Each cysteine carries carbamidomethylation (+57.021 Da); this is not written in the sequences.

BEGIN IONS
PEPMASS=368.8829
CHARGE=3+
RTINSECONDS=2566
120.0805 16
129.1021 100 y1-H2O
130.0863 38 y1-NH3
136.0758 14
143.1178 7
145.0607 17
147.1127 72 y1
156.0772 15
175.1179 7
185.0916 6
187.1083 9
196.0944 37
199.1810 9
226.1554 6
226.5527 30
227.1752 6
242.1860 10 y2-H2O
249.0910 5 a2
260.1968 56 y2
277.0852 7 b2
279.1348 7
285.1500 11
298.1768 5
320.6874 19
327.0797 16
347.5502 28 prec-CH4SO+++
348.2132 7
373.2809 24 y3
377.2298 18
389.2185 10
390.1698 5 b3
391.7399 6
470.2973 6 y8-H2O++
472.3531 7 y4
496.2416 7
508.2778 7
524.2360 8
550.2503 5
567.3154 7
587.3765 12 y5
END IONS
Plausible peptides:
#1 M(+15.99)ELKDVILK, probability 0.99
Modified residues: oxidation on M1 | Molecular formula: C49H89N11O15S | Calculated monoisotopic mass: 1103.6260 Da | Precursor error: +0.8 ppm | Bond coverage: 7 of 8 | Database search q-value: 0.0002 | Species: Fervidobacterium pennivorans | Neutral mass: 1103.627 Da

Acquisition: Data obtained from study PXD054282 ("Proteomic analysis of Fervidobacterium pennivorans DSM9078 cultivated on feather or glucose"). Sample: Fervidobacterium pennivorans DSM 9078. The sample: strain: DSM 9078; genome: CP003260. The digest was prepared with trypsin. Instrument of acquisition: Orbitrap Exploris 480.